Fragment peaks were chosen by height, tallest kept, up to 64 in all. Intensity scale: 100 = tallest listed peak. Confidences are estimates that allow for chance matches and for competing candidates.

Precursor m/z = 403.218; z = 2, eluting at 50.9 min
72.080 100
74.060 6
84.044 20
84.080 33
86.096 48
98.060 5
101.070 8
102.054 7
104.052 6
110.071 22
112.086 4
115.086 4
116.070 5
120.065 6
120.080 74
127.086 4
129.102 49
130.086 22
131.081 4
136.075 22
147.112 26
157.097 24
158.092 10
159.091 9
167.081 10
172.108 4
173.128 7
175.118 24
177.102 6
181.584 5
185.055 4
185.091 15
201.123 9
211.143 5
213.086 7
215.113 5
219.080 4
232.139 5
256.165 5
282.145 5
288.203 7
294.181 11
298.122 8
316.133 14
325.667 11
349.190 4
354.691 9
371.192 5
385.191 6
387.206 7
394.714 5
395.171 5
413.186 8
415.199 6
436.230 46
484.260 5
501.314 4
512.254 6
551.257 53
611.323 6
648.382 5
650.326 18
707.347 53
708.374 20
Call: PPSMVFK
Probability correct: 98%
Other candidates: none
Mods: none
Chemical formula: C38H60N8O9S
Source protein: Transgelin (TAGLN, Q01995)
Precursor neutral mass: 804.421 Da
Residues the ladder does not order: none
Annotated peaks:
72.080 imm. V
84.080 imm. K-NH3
104.052 imm. M
120.080 imm. F
129.102 y_1-H2O
130.086 y_1-NH3
147.112 y_1
177.102 b_2-H2O
282.145 b_3
294.181 y_2
298.122 int(PSM-H2O)
316.133 int(PSM)
354.691 y_6++
385.191 a_4
395.171 b_4-H2O
413.186 b_4
415.199 int(PSMV)
484.260 a_5
512.254 b_5
611.323 y_5
708.374 y_6

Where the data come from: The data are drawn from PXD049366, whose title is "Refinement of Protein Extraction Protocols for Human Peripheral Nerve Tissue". Organism of origin: Homo sapiens. The sample: material: sural nerve tissue, fresh frozen; extract: RIPA buffer then 8 M urea, Bullet Blender; dose: 10000 µg tissue. Digestion protease: trypsin. MS/MS on Orbitrap Eclipse, fragmentation by HCD.